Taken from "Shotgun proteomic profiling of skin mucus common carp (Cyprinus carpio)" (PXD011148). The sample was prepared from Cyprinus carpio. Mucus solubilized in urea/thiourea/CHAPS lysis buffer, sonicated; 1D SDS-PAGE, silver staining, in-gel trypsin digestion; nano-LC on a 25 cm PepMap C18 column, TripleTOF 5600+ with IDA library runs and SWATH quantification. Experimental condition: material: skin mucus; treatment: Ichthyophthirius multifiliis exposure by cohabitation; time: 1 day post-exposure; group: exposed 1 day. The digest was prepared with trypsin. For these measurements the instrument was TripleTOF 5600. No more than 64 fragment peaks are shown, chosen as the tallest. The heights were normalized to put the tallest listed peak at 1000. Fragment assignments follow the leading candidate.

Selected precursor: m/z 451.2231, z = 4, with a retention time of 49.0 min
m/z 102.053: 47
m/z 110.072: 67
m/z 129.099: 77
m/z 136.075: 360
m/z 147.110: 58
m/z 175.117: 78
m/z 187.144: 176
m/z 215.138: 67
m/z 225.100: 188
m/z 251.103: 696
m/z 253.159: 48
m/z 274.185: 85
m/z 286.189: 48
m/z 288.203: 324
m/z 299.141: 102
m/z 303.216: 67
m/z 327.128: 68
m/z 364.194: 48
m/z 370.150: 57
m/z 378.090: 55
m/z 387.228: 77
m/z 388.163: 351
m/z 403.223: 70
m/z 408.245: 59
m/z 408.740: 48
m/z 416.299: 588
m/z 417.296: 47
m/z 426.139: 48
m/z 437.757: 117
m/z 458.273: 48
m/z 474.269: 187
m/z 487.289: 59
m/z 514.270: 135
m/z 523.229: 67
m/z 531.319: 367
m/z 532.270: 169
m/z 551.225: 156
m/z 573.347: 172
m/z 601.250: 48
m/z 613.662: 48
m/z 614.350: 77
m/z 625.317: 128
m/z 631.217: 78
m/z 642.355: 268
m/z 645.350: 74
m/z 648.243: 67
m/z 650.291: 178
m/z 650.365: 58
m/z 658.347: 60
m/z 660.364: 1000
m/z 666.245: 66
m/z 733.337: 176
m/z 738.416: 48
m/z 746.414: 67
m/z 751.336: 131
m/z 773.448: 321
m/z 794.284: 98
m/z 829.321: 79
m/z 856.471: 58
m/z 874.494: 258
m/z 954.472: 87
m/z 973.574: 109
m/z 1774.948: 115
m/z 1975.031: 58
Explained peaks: {"303.216": "y2 +RK", "416.299": "y3 +L", "531.319": "y4 +D", "660.364": "y5 +E", "773.448": "y6 +I", "387.228": "y6++", "874.494": "y7 +T", "437.757": "y7++", "973.574": "y8 +V", "487.289": "y8++", "666.245": "b5", "829.321": "b6 +Y", "286.189": "y2-NH3", "642.355": "y5-H2O", "648.243": "b5-H2O", "251.103": "a2", "187.144": "internal TI-CO", "215.138": "internal TI", "225.100": "internal SH", "370.150": "internal YSH-H2O", "388.163": "internal YSH", "551.225": "internal YSHY", "110.072": "imm. H", "136.075": "imm. Y"}
First choice: DYSHYYVTIEDLRK
Confidence: 99%
Could also be: none
Mods: none; Error: -2.8 ppm; Intensity explained: 61%; Bonds covered: 8 of 13; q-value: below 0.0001; Residues whose order the peaks leave open: D1-Y5, R13-K14